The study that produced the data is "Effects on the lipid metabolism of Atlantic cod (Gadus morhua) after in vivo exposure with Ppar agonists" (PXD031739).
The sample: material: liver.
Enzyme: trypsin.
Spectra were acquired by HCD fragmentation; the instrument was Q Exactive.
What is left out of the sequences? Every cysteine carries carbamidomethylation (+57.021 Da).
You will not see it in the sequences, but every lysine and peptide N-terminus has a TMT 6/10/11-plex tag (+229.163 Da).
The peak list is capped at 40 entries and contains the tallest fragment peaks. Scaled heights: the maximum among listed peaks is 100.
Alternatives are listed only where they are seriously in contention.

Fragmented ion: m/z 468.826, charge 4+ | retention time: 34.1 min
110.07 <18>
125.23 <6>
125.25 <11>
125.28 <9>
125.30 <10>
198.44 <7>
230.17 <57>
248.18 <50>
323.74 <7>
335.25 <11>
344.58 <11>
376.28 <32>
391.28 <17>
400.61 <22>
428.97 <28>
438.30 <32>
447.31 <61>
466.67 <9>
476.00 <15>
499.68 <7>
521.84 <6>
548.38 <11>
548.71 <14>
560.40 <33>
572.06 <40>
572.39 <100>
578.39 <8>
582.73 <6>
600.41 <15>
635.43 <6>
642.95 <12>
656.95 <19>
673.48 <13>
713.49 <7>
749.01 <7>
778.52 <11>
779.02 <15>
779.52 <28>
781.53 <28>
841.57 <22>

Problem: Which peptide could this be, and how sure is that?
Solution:
1. SKKPALIAK	confident, 98%

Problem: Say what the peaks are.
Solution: 447.31 -> y2, 230.17 -> intact tag, 560.40 -> y3, 438.30 -> b6+++, 376.28 -> y1, 841.57 -> y6, 400.61 -> b5+++, 656.95 -> b6++, 476.00 -> b7+++, 600.41 -> b5++, 673.48 -> y4, 344.58 -> b3+++, 713.49 -> b7++, 749.01 -> b8++, 499.68 -> b8+++

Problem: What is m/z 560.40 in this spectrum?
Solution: Assignment for m/z 560.40: y3, i.e. the last 3 residues (IAK), charge 1+.